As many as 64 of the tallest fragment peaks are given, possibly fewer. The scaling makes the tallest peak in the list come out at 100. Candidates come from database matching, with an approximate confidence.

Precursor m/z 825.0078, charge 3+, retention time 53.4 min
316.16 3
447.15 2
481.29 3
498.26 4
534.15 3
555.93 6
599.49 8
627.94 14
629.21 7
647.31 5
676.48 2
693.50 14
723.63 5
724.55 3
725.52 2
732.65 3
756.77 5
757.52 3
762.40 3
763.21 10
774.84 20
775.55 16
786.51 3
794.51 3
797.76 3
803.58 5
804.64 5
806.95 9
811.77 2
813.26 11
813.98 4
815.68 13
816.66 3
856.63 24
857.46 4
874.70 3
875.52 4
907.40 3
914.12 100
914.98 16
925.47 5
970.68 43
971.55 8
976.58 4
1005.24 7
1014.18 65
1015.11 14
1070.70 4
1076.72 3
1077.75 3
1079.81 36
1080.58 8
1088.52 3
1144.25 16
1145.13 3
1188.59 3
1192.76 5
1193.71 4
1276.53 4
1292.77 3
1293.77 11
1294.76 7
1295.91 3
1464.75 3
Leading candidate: GEEMSIDYYMGSPMASEGHPER
Estimated probability: 0.99
PTMs: none; Formula: C103H153N27O38S3; Mass error: -0.7 ppm; Bonds covered: 12 of 21
Marked peaks:
- 914.12: y16^2+
- 1014.18: y18^2+
- 970.68: y17^2+
- 1079.81: y19^2+
- 856.63: y15^2+
- 774.84: y14^2+
- 1144.25: y20^2+
- 627.94: y12^2+
- 693.50: y13^2+
- 763.21: y20^3+
- 599.49: y11^2+
- 629.21: b6-18
- 555.93: y10^2+
- 647.31: b6
- 925.47: b8
- 1276.53: b11
- 875.52: b16^2+
- 534.15: b5
- 1088.52: b9
- 907.40: b8-18
- 762.40: b7
- 316.16: b3
- 447.15: b4

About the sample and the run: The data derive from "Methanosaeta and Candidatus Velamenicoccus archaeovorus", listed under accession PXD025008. Metaproteomics of a methanogenic limonene-degrading enrichment culture containing Methanosaeta and the Omnitrophica (OP3) epibiont Candidatus Velamenicoccus archaeovorus, to study its predatory metabolism. Two replicate cultures were split by differential centrifugation into three cell fractions (10kS cells, 100S aggregates, 100S cells), each separated by SDS-PAGE into 10 gel slices. Sample conditions: run type: fraction series; organism: Methanosaeta and Candidatus Velamenicoccus archaeovorus (enrichment culture); material: cells; medium: methanogenic medium with limonene as carbon source; fraction: gel slice 10. Peptides were produced with trypsin as the protease. Fragmentation by CID; spectra measured on LTQ Orbitrap Velos. Fragment masses are of low resolution, good to about 0.5 m/z.